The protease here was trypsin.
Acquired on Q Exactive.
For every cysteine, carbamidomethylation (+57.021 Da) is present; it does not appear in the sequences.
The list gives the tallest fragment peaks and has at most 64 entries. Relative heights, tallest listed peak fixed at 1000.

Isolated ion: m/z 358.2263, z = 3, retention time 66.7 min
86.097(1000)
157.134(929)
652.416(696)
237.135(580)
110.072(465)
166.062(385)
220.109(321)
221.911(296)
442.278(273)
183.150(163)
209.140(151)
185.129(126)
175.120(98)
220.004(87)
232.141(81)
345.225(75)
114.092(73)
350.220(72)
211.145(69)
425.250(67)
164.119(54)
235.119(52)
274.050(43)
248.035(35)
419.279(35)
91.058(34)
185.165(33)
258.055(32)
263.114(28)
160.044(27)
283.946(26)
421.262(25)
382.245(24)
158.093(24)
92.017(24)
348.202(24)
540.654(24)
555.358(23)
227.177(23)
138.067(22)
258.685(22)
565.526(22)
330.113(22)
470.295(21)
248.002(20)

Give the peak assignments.
y(1)+ 175.12
y(2)+ 232.14
y(3)+ 345.23
y(4)+ 442.28
y(5)+ 555.36
y(6)+ 652.42
b(2)+ 185.13
y(1)-NH3+ 158.09
y(4)-NH3+ 425.25
a(2)+ 157.13
PL-CO internal 183.15
VH-CO internal 209.14
PL internal 211.15
HP internal 235.12
VH internal 237.14
HPL internal 348.20
IVH internal 350.22
Imm-L/I 86.10
Imm-H 110.07

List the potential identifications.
{"AIVHPLPLGR": "99%"}

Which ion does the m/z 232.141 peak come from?
At m/z 232.141 the ion is y(2)+, which denotes the last 2 residues (GR), charge 1+.